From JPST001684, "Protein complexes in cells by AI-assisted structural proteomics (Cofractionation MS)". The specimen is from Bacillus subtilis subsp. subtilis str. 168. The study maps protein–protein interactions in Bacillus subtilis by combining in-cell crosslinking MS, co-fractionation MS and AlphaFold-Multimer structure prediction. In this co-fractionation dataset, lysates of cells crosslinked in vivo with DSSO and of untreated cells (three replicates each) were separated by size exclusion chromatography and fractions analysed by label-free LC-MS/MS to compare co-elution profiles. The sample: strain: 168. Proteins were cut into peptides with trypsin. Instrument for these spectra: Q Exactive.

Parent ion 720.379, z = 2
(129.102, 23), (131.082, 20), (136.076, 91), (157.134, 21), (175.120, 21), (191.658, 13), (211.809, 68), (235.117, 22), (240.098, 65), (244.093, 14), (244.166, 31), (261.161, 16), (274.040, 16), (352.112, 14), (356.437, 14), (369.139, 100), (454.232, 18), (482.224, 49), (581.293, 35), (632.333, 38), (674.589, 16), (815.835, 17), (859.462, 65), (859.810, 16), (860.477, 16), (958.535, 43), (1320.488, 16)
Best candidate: (pyro)-QQEIVVQGAVETR
How sure: 0.99
Modifications: cyclisation to pyroglutamate on the N-terminus | Matched intensity: 51% | Backbone bonds with an ion: 6 of 12 | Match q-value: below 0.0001 | Precursor neutral mass: 1438.743 Da | Order not fixed by the main ion series: Q1-Q2, V6-Q7, G8-T12
Fragment ions:
(129.102, 23) <n/a>, (131.082, 20) <n/a>, (136.076, 91) <n/a>, (157.134, 21) <n/a>, (175.120, 21) <y1>, (191.658, 13) <n/a>, (211.809, 68) <n/a>, (235.117, 22) <n/a>, (240.098, 65) <b2>, (244.093, 14) <n/a>, (244.166, 31) <n/a>, (261.161, 16) <n/a>, (274.040, 16) <n/a>, (352.112, 14) <b3-NH3>, (356.437, 14) <n/a>, (369.139, 100) <b3>, (454.232, 18) <a4>, (482.224, 49) <b4>, (581.293, 35) <b5>, (632.333, 38) <y6>, (674.589, 16) <n/a>, (815.835, 17) <n/a>, (859.462, 65) <y8>, (859.810, 16) <n/a>, (860.477, 16) <n/a>, (958.535, 43) <y9>, (1320.488, 16) <n/a>